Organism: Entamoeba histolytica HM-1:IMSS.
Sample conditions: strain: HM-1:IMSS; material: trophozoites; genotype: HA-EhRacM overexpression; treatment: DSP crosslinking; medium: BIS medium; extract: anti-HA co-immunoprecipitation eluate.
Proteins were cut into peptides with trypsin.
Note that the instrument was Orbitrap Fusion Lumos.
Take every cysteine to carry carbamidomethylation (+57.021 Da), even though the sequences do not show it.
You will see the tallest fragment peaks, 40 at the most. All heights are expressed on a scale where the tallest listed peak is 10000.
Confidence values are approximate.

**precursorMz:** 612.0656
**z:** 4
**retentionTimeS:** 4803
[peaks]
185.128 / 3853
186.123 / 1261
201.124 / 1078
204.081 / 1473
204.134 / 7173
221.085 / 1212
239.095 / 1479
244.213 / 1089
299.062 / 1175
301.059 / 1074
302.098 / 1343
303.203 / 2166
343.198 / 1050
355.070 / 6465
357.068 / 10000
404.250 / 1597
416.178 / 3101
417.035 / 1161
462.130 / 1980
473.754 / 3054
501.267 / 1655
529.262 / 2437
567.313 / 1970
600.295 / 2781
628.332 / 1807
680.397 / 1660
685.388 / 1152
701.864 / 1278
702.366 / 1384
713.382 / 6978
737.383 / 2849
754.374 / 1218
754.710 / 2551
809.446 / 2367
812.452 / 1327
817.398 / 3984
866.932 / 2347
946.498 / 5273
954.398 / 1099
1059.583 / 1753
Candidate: ALGDKDIVCADDLIHEIYTVGK
Certainty: confident, 99%
Next best: none close
Modifications: only the fixed ones; Elemental formula: C107H173N27O36S; Mass error: +3.1 ppm; Cleavages seen: 14 of 21; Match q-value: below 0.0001; Source protein: 60S ribosomal protein L7, putative (EHI_025830, C4M938); Taxon: Entamoeba histolytica; Stretches of unproven order: A1-L2, G3-D6, D11-L13, G21-K22
Fragment assignments: 185.128 -> b2+; 186.123 -> y2-H2O+; 201.124 -> int TV; 204.134 -> y2+; 302.098 -> int ADD; 303.203 -> y3+; 404.250 -> y4+; 416.178 -> int GDKD; 462.130 -> int CADD; 473.754 -> y8++; 567.313 -> y5+; 600.295 -> b6+; 680.397 -> y6+; 685.388 -> a7+; 701.864 -> y12++; 702.366 -> y12++ isotope; 713.382 -> b7+; 737.383 -> y13++; 754.374 -> y20+++; 754.710 -> y20+++ isotope; 809.446 -> y7+; 812.452 -> b8+; 817.398 -> y14++; 866.932 -> y15++; 946.498 -> y8+; 1059.583 -> y9+